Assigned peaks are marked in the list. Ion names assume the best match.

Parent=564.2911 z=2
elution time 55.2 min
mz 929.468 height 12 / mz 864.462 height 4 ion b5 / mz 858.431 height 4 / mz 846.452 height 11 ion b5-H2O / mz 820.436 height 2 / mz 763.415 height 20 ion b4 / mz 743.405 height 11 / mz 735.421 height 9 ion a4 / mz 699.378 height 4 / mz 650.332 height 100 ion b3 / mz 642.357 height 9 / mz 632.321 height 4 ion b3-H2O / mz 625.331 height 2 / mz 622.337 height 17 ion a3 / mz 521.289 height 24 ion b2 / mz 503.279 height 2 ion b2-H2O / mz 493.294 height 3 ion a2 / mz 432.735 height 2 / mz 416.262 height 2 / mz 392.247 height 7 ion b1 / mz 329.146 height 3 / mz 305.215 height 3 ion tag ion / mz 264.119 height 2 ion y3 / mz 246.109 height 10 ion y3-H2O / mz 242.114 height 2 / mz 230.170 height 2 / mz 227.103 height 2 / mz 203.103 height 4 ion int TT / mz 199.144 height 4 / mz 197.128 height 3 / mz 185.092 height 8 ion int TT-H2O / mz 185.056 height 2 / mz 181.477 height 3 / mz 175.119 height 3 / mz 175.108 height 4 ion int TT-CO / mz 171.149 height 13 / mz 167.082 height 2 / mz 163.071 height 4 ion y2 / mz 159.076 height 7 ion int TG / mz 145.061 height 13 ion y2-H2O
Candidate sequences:
1) [+304.2071]-SEEITTGS (confidence 99%)
Molecular formula: C40[13C]7H79N9[15N]2O20
Calculated monoisotopic mass: 1126.5678 Da
Measured neutral mass: 1126.568 Da
Stretches of unproven order: G7-S8

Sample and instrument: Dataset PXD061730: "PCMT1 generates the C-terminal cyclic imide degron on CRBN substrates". Species listed for the study: Homo sapiens and Mus musculus. Sample details: run type: fraction series; material: hippocampus; tmt channels: wild type and Crbn knockout mice (4 each); fraction: 4. Enzyme: trypsin. For these measurements the instrument was Orbitrap Eclipse and fragmentation was done by HCD.